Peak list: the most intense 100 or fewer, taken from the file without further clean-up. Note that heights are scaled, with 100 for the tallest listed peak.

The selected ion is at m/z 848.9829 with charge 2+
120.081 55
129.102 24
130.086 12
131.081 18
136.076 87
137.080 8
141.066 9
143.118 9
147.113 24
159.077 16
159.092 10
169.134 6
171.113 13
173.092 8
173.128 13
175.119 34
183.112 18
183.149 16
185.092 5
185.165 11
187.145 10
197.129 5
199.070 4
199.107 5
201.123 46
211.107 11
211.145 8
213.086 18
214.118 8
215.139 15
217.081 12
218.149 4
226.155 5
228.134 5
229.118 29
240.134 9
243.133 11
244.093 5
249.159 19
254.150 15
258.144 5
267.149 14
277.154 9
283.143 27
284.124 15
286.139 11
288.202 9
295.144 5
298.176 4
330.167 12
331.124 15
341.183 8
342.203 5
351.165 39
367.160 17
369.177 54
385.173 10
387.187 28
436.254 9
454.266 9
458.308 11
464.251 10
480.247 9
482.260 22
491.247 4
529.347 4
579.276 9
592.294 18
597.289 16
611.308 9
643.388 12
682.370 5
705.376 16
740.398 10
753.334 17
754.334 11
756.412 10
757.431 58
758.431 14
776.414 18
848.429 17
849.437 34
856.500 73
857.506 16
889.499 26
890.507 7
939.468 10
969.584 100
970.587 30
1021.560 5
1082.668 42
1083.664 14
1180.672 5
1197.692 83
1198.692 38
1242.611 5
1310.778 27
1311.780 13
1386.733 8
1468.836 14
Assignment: EVGTIDILVNNAGIIR, probability 0.99
Molecular formula: C74H129N21O24 | Theoretical neutral mass: 1695.9519 Da | Bond coverage: 13 of 15 | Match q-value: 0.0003
What each peak is: internal GT-CO at 131.081 | internal GT-H2O at 141.066 | internal GI-CO at 143.118 | internal GT at 159.077 | internal GI at 171.113 | y1 at 175.119 | internal TI-CO at 187.145 | internal TI-H2O at 197.129 | a2 at 201.123 | b2-H2O at 211.107 | internal VN at 214.118 | internal TI at 215.139 | b2 at 229.118 | a3 at 258.144 | b3 at 286.139 | y2 at 288.202 | internal TID at 330.167 | internal IDI at 342.203 | b4-H2O at 369.177 | b4 at 387.187 | y4 at 458.308 | b5-H2O at 482.260 | y5 at 529.347 | b6-H2O at 597.289 | y6 at 643.388 | y7-NH3 at 740.398 | y7 at 757.431 | y7 iso1 at 758.431 | y8 at 856.500 | y8 iso1 at 857.506 | y9 at 969.584 | y9 iso1 at 970.587 | y10 at 1082.668 | y10 iso1 at 1083.664 | y11-NH3 at 1180.672 | y11 at 1197.692 | y11 iso1 at 1198.692 | y12 at 1310.778 | y12 iso1 at 1311.780 | y14 at 1468.836
Another precursor seems to contribute: YFPDATILALTTNEK, charge 2, m/z 848.95; its peaks: y1 at 147.113 | y4 at 491.247 | y5 at 592.294 | y6 at 705.376 | y7 at 776.414 | y8 at 889.499

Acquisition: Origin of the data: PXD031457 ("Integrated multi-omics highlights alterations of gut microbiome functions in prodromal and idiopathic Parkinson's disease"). Recorded for this sample: organism: human gut metagenome; material: feces. The protein sample was treated with trypsin for digestion. Data acquired on Q Exactive HF.